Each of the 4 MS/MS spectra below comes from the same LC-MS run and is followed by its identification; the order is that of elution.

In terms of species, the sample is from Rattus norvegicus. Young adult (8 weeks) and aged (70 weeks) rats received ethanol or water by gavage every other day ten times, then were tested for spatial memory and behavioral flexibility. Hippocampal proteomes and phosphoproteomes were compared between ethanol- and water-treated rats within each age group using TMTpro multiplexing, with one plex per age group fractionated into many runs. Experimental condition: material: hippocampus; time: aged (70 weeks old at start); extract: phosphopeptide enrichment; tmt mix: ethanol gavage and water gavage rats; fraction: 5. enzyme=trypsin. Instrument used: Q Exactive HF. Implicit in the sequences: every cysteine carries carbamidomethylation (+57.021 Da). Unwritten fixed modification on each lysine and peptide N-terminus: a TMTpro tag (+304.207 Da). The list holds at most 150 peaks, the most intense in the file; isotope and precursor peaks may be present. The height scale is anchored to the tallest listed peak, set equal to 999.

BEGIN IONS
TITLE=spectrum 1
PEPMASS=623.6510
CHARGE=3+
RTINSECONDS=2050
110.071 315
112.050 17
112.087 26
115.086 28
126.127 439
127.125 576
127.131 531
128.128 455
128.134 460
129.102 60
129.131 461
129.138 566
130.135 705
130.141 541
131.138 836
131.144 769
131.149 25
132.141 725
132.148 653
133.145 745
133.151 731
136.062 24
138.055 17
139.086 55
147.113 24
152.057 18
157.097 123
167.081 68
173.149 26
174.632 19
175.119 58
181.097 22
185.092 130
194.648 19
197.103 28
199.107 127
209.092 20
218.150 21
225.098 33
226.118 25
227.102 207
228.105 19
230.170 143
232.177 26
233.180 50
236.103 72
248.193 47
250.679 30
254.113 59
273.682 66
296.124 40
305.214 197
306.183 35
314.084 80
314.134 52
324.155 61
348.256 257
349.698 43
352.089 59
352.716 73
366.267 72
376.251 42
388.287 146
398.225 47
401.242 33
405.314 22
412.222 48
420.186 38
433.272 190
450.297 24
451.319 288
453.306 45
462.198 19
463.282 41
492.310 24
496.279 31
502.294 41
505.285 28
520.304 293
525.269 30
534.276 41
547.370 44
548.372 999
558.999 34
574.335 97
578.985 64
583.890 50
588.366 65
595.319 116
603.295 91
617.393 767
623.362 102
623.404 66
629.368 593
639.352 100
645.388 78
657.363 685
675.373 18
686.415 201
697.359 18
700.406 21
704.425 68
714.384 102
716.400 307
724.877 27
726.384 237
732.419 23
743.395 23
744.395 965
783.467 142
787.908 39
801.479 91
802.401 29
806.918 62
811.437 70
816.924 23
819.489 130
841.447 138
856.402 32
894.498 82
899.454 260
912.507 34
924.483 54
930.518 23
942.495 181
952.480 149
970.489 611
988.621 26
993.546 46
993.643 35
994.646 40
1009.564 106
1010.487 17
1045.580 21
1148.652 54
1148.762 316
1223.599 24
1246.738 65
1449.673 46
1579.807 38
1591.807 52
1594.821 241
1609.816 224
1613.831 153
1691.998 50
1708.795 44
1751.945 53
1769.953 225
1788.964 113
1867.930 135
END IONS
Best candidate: QSHSPQ(+0.98)PS(+79.97)SPK (confidence 90%)
Mods: deamidation on Q6 and phosphorylation on S8
Precursor error: -0.8 ppm
Matched intensity: 75%
Source protein: Junctophilin (Jph1, A6JF93)
Species: Rattus norvegicus
Ion assignments: 110.07 [imm. H] | 126.13 [tag reporter] | 127.13 [tag reporter] | 127.13 [tag reporter] | 128.13 [tag reporter] | 128.13 [tag reporter] | 129.13 [tag reporter] | 129.14 [tag reporter] | 130.14 [tag reporter] | 130.14 [tag reporter] | 131.14 [tag reporter] | 131.14 [tag reporter] | 131.15 [tag reporter] | 132.14 [tag reporter] | 132.15 [tag reporter] | 133.15 [tag reporter] | 133.15 [tag reporter] | 157.10 [int(SP-CO)] | 167.08 [int(SP-H2O)] | 185.09 [int(SP)] | 197.10 [int(SH-CO)] | 199.11 [int(PQ(+0.98)-CO)] | 225.10 [int(SH)] | 227.10 [int(PQ(+0.98))] | 228.11 [int(PQ(+0.98)) M+1] | 296.12 [int(SPQ(+0.98)-H2O)] | 305.21 [intact tag] | 314.13 [int(SPQ(+0.98))] | 324.16 [int(PQ(+0.98)P)] | 352.09 [int(PS(+79.97)S)] | 352.72 [y4-H3PO4++] | 401.24 [y5-H3PO4++] | 412.22 [b5-H2O++] | 433.27 [b1+] | 451.32 [y1+] | 492.31 [a2+] | 502.29 [b2-H2O+] | 520.30 [b2+] | 525.27 [b7-H2O++] | 534.28 [b7++] | 548.37 [y2+] | 617.39 [y3-H2O+] | 629.37 [a3+] | 639.35 [b3-H2O+] | 657.36 [b3+] | 704.43 [y4-H3PO4+] | 716.40 [a4+] | 726.38 [b4-H2O+] | 744.40 [b4+] | 801.48 [y5-H3PO4+] | 802.40 [y4+] | 841.45 [b5+] | 899.45 [y5+] | 930.52 [y6-H3PO4+] | 942.50 [a6+] | 952.48 [b6-H2O+] | 970.49 [b6+] | 1010.49 [y6-H2O+] | 1223.60 [b9-H3PO4+]

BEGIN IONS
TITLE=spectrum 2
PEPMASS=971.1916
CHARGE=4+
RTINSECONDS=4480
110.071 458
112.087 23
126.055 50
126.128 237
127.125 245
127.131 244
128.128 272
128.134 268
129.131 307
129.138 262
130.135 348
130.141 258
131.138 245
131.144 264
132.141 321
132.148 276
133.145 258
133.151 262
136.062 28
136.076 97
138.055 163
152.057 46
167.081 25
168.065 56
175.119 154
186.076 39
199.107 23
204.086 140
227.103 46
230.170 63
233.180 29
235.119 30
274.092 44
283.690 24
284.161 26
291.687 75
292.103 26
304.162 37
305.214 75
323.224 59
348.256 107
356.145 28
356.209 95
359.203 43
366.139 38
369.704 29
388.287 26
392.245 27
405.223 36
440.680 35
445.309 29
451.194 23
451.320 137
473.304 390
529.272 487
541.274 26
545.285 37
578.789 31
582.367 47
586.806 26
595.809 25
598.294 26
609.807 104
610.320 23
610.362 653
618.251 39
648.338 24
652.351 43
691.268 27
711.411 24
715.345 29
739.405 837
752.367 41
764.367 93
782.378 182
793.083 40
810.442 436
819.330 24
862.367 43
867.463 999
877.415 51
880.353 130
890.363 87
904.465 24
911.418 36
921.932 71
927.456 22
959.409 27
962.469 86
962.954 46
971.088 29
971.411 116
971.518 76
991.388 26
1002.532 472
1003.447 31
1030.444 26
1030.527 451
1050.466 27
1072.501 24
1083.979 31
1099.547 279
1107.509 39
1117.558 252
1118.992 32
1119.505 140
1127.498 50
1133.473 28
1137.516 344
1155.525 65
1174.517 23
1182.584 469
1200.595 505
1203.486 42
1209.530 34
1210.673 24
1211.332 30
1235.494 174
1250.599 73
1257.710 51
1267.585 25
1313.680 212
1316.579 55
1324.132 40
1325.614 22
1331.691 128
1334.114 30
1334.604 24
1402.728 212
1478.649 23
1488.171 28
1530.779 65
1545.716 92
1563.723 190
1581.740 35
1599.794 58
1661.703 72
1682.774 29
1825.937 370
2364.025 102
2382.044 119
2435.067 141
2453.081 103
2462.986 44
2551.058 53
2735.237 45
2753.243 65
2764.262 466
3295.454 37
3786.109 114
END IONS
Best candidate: PAHEAGYSTLAQSYTSDHPSELPEEPSS(+79.97)PQER (confidence 85%); alternatively PAHEAGYSTLAQSYTSDHPSELPEEPS(+79.97)SPQER (confidence 10%)
Same sequence; the site is what is uncertain.
Mods: phosphorylation on S28
Precursor error: -0.4 ppm
Matched intensity: 72%
Source protein: Microtubule-associated protein 2 (Map2, P15146)
Species: Rattus norvegicus
Ion assignments (first sequence): 110.07 [imm. H] | 112.09 [imm. R-NH3] | 126.13 [tag reporter] | 127.13 [tag reporter] | 127.13 [tag reporter] | 128.13 [tag reporter] | 128.13 [tag reporter] | 129.13 [tag reporter] | 129.14 [tag reporter] | 130.14 [tag reporter] | 130.14 [tag reporter] | 131.14 [tag reporter] | 131.14 [tag reporter] | 132.14 [tag reporter] | 132.15 [tag reporter] | 133.15 [tag reporter] | 133.15 [tag reporter] | 136.08 [imm. Y] | 175.12 [y1+] | 199.11 [int(PE-CO)] | 227.10 [int(PE)] | 235.12 [int(HP)] | 304.16 [y2+] | 305.21 [intact tag] | 356.15 [int(PEE)] | 440.68 [y7++] | 445.31 [a2+] | 451.19 [int(HPSE)] | 473.30 [b2+] | 529.27 [y4+] | 582.37 [a3+] | 598.29 [y5-H3PO4+] | 609.81 [b9++] | 610.36 [b3+] | 618.25 [y10++] | 711.41 [a4+] | 739.41 [b4+] | 782.38 [y7-H3PO4+] | 810.44 [b5+] | 867.46 [b6+] | 880.35 [y7+] | 911.42 [y8-H3PO4+] | 991.39 [y8-H2O+] | 1002.53 [a7+] | 1030.53 [b7+] | 1083.98 [y19-H3PO4++] | 1099.55 [b8-H2O+] | 1117.56 [b8+] | 1127.50 [y20-H3PO4++] | 1137.52 [y10-H3PO4+] | 1200.60 [b9-H2O+] | 1235.49 [y10+] | 1250.60 [y11-H3PO4+] | 1267.59 [b21++] | 1313.68 [b10-H2O+] | 1324.13 [b22++] | 1331.69 [b10+] | 1334.11 [y24-H3PO4++] | 1402.73 [b11+] | 1530.78 [b12+] | 1563.72 [y14-H3PO4+] | 1599.79 [b13-H2O+] | 1661.70 [y14+] | 2382.04 [y21-H3PO4+] | 2453.08 [y22-H3PO4+] | 2462.99 [y21-NH3+] | 2551.06 [y22+]

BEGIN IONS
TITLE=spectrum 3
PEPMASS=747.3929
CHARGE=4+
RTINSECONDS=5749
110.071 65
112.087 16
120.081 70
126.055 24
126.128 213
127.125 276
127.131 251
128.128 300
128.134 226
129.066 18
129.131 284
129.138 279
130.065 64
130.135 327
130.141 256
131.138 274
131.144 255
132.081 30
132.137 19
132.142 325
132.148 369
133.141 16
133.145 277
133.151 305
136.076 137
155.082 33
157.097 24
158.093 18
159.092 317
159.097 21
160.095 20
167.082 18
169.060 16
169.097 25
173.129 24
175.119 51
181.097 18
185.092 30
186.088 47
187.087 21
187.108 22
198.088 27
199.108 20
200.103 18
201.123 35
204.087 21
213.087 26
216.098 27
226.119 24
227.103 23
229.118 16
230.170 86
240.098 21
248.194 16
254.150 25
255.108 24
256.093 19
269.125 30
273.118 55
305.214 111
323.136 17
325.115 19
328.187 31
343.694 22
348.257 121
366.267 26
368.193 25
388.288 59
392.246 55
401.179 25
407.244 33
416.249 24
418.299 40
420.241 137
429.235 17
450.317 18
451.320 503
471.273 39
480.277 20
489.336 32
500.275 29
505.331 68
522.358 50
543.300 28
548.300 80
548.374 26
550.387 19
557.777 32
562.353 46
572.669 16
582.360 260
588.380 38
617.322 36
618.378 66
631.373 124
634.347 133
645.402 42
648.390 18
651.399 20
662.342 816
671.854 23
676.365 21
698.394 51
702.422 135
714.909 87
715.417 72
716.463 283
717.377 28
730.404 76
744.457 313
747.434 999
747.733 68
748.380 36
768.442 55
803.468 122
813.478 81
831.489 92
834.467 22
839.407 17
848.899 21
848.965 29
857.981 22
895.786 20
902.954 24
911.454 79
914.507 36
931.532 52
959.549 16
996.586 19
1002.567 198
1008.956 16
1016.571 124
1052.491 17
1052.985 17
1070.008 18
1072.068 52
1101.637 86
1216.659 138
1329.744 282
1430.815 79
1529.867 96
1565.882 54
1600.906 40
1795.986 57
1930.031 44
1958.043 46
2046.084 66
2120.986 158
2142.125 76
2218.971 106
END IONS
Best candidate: SLGS(+79.97)LSQGSANATVLDVAQTGGHK (confidence 98%)
Mods: phosphorylation on S4
Precursor error: +0.2 ppm
Matched intensity: 55%
Source protein: Rap guanine nucleotide exchange factor 2 (Rapgef2, F1M386)
Species: Rattus norvegicus
Ion assignments: 110.07 [imm. H] | 126.13 [tag reporter] | 127.13 [tag reporter] | 127.13 [tag reporter] | 128.13 [tag reporter] | 128.13 [tag reporter] | 129.13 [tag reporter] | 129.14 [tag reporter] | 130.14 [tag reporter] | 130.14 [tag reporter] | 131.14 [tag reporter] | 131.14 [tag reporter] | 132.14 [tag reporter] | 132.14 [tag reporter] | 132.15 [tag reporter] | 133.14 [tag reporter] | 133.15 [tag reporter] | 133.15 [tag reporter] | 198.09 [int(GSA-H2O)] | 216.10 [int(GSA)] | 255.11 [int(SQG-H2O)] | 273.12 [int(SQG)] | 305.21 [intact tag] | 328.19 [int(VLD)] | 392.25 [b1+] | 429.24 [int(TVLD)] | 451.32 [y1+] | 505.33 [b2+] | 562.35 [b3+] | 588.38 [y2+] | 631.37 [b4-H3PO4+] | 645.40 [y3+] | 702.42 [y4+] | 714.91 [y11++] | 715.42 [y11++ M+1] | 744.46 [b5-H3PO4+] | 803.47 [y5+] | 831.49 [b6-H3PO4+] | 848.97 [y14-H2O++] | 857.98 [y14++] | 911.45 [b6-H2O+] | 914.51 [y6-NH3+] | 931.53 [y6+] | 959.55 [b7-H3PO4+] | 1002.57 [y7+] | 1016.57 [b8-H3PO4+] | 1101.64 [y8+] | 1216.66 [y9+] | 1329.74 [y10+] | 1529.87 [y12+] | 1600.91 [y13+] | 1930.03 [y17+] | 1958.04 [b18-H3PO4+]

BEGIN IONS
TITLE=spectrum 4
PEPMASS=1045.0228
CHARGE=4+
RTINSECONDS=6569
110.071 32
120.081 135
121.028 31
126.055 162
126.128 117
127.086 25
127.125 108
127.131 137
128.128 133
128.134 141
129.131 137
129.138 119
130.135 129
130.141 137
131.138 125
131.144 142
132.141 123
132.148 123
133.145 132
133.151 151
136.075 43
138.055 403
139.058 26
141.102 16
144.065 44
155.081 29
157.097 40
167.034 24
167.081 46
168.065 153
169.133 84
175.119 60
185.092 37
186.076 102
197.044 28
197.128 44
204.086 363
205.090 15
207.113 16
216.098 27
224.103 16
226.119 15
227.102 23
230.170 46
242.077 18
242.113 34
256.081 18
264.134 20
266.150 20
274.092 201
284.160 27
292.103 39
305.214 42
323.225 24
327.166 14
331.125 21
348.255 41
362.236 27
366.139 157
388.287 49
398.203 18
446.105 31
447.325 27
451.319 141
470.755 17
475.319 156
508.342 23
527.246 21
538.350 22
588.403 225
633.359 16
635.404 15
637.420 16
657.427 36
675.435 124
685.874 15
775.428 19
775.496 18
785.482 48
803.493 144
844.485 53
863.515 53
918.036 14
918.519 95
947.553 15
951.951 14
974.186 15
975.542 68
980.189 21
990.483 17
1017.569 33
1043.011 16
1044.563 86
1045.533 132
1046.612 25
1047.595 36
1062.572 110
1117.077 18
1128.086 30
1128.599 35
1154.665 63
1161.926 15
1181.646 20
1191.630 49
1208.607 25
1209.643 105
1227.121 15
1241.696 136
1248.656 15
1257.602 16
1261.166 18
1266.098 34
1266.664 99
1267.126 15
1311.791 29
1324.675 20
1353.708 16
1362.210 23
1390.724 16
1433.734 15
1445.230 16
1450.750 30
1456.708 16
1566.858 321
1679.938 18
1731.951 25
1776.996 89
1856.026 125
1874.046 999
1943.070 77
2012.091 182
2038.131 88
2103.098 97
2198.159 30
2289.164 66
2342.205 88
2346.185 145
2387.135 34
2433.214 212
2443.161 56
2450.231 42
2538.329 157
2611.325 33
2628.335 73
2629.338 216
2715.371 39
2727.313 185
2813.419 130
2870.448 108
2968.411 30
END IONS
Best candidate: GLLSQN(+0.98)GSFGPSPVSGGECS(+79.97)PPLPVESPGRPLSATLSR (confidence 90%)
Mods: deamidation on N6 and phosphorylation on S20
Precursor error: +2.3 ppm
Matched intensity: 65%
Source protein: MIA SH3 domain ER export factor 3 (Mia3, A0ABK0LMS4)
Species: Rattus norvegicus
Ion assignments: 120.08 [imm. F] | 126.13 [tag reporter] | 127.09 [int(GP-CO)] | 127.13 [tag reporter] | 127.13 [tag reporter] | 128.13 [tag reporter] | 128.13 [tag reporter] | 129.13 [tag reporter] | 129.14 [tag reporter] | 130.14 [tag reporter] | 130.14 [tag reporter] | 131.14 [tag reporter] | 131.14 [tag reporter] | 132.14 [tag reporter] | 132.15 [tag reporter] | 133.15 [tag reporter] | 133.15 [tag reporter] | 155.08 [int(GP)] | 157.10 [int(PS-CO)] | 167.08 [int(PS-H2O)] | 169.13 [int(PV-CO)] | 175.12 [y1+] | 185.09 [int(PS)] | 197.13 [int(PV)] | 216.10 [int(SQ)] | 224.10 [int(GPS-H2O)] | 242.11 [int(GPS)] | 266.15 [int(SPV-H2O)] | 284.16 [int(SPV)] | 305.21 [intact tag] | 331.13 [int(SQN(+0.98))] | 362.24 [b1+] | 398.20 [int(PVSGG)] | 447.33 [a2+] | 475.32 [b2+] | 527.25 [int(PVSGGE)] | 588.40 [b3+] | 633.36 [int(PPLPVE)] | 657.43 [b4-H2O+] | 675.44 [b4+] | 685.87 [y13++] | 775.50 [a5+] | 785.48 [b5-H2O+] | 803.49 [b5+] | 844.49 [y8+] | 918.52 [b6+] | 947.55 [a7+] | 975.54 [b7+] | 1062.57 [b8+] | 1154.67 [y11+] | 1181.65 [a9+] | 1191.63 [b9-H2O+] | 1209.64 [b9+] | 1241.70 [y12+] | 1248.66 [b10-H2O+] | 1266.10 [y24++] | 1266.66 [b10+] | 1353.71 [y13-NH3+] | 1450.75 [b12+] | 1566.86 [y15+] | 1679.94 [y16+] | 1777.00 [y17+] | 1856.03 [y18-H2O+] | 1874.05 [y18+] | 1943.07 [y19-H3PO4+] | 2103.10 [y20-H3PO4+] | 2289.16 [y22-H3PO4+] | 2346.19 [y23-H3PO4+] | 2387.14 [y22+] | 2433.21 [y24-H3PO4+] | 2629.34 [y26-H3PO4+] | 2727.31 [y26+] | 2813.42 [y28-H3PO4+] | 2870.45 [y29-H3PO4+] | 2968.41 [y29+]